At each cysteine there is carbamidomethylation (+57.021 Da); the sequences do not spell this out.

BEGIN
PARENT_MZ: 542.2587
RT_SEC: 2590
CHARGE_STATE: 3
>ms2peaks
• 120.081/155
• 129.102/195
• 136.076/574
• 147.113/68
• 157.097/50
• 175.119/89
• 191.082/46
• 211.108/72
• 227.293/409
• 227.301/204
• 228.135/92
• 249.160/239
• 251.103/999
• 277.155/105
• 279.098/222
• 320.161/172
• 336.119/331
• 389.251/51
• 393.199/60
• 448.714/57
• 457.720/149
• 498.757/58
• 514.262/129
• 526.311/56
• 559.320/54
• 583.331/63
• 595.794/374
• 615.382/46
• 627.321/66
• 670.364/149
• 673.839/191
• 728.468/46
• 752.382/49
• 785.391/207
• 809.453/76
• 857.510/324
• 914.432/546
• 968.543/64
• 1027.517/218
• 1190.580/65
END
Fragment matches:
mz,ion
175.119,y1 +R
389.251,y3 +TL
526.311,y4 +H
583.331,y5 +G
670.364,y6 +S
785.391,y7 +D
393.199,y7 2+
914.432,y8 +E
457.720,y8 2+
1027.517,y9 +L
514.262,y9 2+
1190.580,y10 +Y
595.794,y10 2+
673.839,y12 2+ +GV
279.098,b2 +DY
336.119,b3 +G
448.714,y8-H2O 2+
251.103,a2
129.102,int(GV-CO)
157.097,int(GV)
249.160,int(YL-CO)
277.155,int(YL)
320.161,int(YGV)
136.076,Imm-Y
Sequence: DYGVYLEDSGHTLR, 0.99
Molecular formula: C71H105N19O25
Calculated mass: 1623.7529 Da
Precursor mass error: +0.8 ppm
Share of listed intensity explained: 74%
Protein match: Peroxiredoxin-4 (PRDX4, Q13162)
Species: Homo sapiens

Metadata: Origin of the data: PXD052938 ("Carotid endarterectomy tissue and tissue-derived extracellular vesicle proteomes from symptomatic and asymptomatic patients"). Sample organism: Homo sapiens. The proteins underwent trypsin digestion. The mass spectrometer used was Orbitrap Exploris 480, with HCD as the fragmentation method.